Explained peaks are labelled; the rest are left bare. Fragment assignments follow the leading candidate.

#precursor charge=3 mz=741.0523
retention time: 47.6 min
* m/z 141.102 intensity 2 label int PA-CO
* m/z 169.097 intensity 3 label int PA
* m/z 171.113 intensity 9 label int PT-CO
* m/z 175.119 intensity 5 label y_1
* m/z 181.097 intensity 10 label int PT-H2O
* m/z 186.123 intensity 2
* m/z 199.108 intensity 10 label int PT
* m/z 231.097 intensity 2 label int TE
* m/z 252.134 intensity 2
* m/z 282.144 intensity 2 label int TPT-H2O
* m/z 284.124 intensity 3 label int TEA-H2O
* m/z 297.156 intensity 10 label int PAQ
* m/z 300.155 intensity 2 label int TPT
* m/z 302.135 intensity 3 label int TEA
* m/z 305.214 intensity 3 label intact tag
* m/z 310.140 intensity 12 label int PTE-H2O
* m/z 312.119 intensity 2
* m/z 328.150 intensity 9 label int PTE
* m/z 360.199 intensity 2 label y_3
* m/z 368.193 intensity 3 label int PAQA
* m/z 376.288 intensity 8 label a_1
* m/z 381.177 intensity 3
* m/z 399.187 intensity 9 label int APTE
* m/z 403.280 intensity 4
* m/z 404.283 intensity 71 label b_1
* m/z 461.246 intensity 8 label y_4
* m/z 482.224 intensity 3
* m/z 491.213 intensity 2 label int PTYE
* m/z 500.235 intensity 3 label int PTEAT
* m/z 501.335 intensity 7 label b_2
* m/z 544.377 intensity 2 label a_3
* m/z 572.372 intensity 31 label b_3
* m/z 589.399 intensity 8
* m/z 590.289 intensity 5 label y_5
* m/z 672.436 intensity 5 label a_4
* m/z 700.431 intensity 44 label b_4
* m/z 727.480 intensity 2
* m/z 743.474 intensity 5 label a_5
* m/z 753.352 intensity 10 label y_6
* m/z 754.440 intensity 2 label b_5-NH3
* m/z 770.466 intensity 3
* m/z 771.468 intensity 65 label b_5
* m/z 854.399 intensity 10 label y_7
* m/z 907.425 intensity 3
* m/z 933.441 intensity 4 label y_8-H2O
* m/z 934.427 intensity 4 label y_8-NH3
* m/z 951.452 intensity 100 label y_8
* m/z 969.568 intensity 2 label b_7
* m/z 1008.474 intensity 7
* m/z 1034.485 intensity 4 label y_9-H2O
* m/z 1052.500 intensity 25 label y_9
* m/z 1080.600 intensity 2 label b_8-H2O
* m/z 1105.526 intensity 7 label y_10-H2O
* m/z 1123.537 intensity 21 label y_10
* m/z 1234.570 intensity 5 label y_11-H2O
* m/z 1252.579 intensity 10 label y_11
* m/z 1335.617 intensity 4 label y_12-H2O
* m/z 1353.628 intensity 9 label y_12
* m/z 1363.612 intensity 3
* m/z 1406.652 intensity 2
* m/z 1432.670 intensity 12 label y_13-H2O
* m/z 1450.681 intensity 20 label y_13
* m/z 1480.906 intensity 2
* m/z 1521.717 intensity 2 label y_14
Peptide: [TMTpro]-VPAQAPTEATPTYETGQR, probability 99%
Molecular formula: C90[13C]7H154N24[15N]2O33; Precursor mass error: +0.2 ppm; Share of listed intensity explained: 93%; Backbone bonds with an ion: 16 of 17; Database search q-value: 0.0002

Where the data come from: organism=Rattus norvegicus. Conditions of this sample: material: hippocampus; time: aged (70 weeks old at start); tmt mix: ethanol gavage and water gavage rats; fraction: 17. Protease: trypsin. Which instrument? Q Exactive HF.